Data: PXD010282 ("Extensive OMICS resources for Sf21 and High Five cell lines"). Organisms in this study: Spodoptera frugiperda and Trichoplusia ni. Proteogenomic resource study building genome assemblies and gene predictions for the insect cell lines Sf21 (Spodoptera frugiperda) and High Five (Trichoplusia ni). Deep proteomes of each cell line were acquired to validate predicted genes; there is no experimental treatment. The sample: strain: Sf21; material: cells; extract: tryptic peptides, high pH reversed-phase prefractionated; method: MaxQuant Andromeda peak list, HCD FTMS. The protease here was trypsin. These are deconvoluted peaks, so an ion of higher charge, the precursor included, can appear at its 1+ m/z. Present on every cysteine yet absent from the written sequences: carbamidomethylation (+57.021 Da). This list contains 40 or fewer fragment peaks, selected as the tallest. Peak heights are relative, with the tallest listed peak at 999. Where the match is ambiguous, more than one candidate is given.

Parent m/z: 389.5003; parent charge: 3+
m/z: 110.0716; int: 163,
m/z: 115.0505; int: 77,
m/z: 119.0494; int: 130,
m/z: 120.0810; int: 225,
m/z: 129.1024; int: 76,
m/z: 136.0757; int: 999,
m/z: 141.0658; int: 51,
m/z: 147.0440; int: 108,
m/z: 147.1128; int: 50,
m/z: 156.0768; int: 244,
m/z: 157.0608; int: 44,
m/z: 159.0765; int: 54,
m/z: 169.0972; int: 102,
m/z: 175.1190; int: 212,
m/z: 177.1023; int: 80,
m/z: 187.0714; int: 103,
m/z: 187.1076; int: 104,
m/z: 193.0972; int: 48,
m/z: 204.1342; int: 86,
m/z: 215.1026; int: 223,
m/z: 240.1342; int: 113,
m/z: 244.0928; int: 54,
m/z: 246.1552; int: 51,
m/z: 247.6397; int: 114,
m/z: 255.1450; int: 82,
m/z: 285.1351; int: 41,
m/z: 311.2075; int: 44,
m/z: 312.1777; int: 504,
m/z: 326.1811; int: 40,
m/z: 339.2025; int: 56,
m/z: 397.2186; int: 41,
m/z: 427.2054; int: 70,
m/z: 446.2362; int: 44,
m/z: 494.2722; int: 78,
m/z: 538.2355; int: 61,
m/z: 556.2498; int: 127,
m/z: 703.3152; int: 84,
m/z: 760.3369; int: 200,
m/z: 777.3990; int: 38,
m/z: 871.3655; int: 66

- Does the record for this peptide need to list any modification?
  No, nothing to report.

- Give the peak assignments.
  {"y1 +R": 175.1190, "y2 +H": 312.1777, "y3 +D": 427.2054, "y4 +E": 556.2498, "y5 +F": 703.3152, "y6 +G": 760.3369, "y4-H2O": 538.2355, "y7-H2O": 871.3655, "a2": 193.0972, "int. GG": 115.0505, "int. GE-CO": 159.0765, "int. GE": 187.0714, "int. GGE": 244.0928, "imm H": 110.0716, "imm F": 120.0810, "imm Y": 136.0757}

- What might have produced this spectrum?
  YGGEGFEDHR
Estimated probability: 99%
Alternatives: none

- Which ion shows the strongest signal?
  The ion imm Y accounts for m/z 136.0757: the immonium ion of tyrosine.

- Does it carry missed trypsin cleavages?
  None.

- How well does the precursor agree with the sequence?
  Calculation gives m/z 389.5002, hence an error of +0.2 ppm.

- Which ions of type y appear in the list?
  y1, y2, y3, y4, y5 and y6.